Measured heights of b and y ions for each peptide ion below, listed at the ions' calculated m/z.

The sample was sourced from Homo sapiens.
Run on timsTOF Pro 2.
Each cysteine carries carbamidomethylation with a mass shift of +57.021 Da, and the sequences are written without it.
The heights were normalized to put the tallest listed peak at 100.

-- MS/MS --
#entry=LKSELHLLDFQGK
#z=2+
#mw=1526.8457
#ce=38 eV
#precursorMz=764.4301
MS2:
242.186;54 <b2>
332.193;57 <y3>
458.261;93 <b4>
479.261;58 <y4>
571.345;16 <b5>
594.288;91 <y5>
707.372;100 <y6>
708.404;78 <b6>
820.456;16 <y7>
821.488;17 <b7>
957.515;74 <y8>
1049.599;29 <b9>
1070.599;19 <y9>
1286.674;70 <y11>
1324.726;33 <b11>

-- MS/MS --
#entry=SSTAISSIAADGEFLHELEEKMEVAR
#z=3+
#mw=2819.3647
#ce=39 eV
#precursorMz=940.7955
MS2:
345.224;45 <y3>
347.156;66 <b4>
460.240;65 <b5>
474.267;60 <y4>
547.272;37 <b6>
605.308;32 <y5>
617.311;31 <y10 2+>
634.304;94 <b7>
685.840;37 <y11 2+>
742.382;54 <y12 2+>
747.388;69 <b8>
862.445;58 <y7>
908.949;34 <y15 2+>
966.462;15 <y16 2+>
991.488;15 <y8>
1001.981;51 <y17 2+>
1037.499;75 <y18 2+>
1094.041;58 <y19 2+>
1104.572;42 <y9>
1137.557;82 <y20 2+>
1181.073;15 <y21 2+>
1233.614;32 <y10>
1237.615;18 <y22 2+>
1238.581;100 <b23 2+>
1273.134;23 <y23 2+>
1370.673;85 <y11>

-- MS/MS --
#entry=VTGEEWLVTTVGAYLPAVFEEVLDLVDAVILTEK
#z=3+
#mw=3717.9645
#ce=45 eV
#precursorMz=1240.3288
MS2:
377.203;100 <y3>
603.371;42 <y5>
702.309;44 <b6>
702.440;78 <y6>
888.504;87 <y8>
1215.683;24 <y11>
1506.747;40 <b14>
1619.832;91 <b15>
1685.921;100 <y15>

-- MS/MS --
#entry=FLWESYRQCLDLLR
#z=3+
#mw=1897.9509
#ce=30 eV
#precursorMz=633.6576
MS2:
401.287;53 <y3>
447.239;12 <b3>
516.314;64 <y4>
537.298;75 <y8 2+>
618.830;51 <y9 2+>
629.398;12 <y5>
662.346;97 <y10 2+>
663.314;51 <b5>
726.867;24 <y11 2+>
789.429;11 <y6>
819.906;100 <y12 2+>

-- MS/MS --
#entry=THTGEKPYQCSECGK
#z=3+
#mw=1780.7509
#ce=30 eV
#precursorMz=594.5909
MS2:
239.114;42 <b2>
247.107;17 <y4 2+>
340.162;32 <b3>
370.639;59 <y6 2+>
493.208;15 <y4>
521.751;34 <b9 2+>
526.226;14 <b5>
564.726;42 <y9 2+>
580.240;58 <y5>
628.774;65 <y10 2+>
654.321;32 <b6>
693.295;100 <y11 2+>
721.806;86 <y12 2+>
740.270;30 <y6>
772.329;75 <y13 2+>
868.329;63 <y7>
914.437;73 <b8>
1031.392;35 <y8>
1128.445;38 <y9>
1442.604;14 <y12>

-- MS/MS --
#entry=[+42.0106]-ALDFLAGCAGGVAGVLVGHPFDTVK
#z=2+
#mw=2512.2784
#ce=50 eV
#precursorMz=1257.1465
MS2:
342.166;43 <b3>
347.229;100 <y3>
489.234;36 <b4>
602.318;100 <b5>
673.356;70 <b6>
706.377;45 <y6>
730.377;48 <b7>
843.436;46 <y7>
890.408;57 <b8>
900.457;71 <y8>
961.445;18 <b9>
999.526;100 <y9>
1075.488;73 <b11>
1112.610;39 <y10>
1211.678;20 <y11>
1268.700;71 <y12>
1339.737;62 <y13>
1438.805;39 <y14>
1495.827;20 <y15>
1623.885;18 <y17>
1670.857;20 <b18>

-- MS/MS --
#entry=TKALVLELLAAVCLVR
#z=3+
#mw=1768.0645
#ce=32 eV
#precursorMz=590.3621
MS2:
387.271;36 <y3>
547.302;76 <y4>
646.370;22 <y5>
788.445;100 <y7>
868.550;32 <b8>

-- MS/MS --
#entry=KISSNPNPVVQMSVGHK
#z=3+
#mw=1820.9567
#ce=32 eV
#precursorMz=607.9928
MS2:
314.177;8 <b6 2+>
341.193;36 <y3>
416.250;8 <b4>
419.725;57 <b8 2+>
440.262;38 <y4>
443.234;18 <y8 2+>
527.294;9 <y5>
530.293;48 <b5>
658.334;18 <y6>
741.389;100 <b7>
741.393;40 <b14 2+>
786.393;51 <y7>
847.438;8 <y16 2+>
885.461;55 <y8>
937.510;32 <b9>
984.530;41 <y9>
1036.579;17 <b10>
1081.582;36 <y10>

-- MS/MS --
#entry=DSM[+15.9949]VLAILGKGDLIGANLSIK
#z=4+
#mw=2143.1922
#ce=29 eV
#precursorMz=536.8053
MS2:
260.197;100 <y2>
522.308;85 <y10 2+>
608.816;13 <b12 2+>
643.377;28 <y13 2+>
645.393;58 <y6>
699.919;54 <y14 2+>
702.414;69 <y7>
1043.609;56 <y10>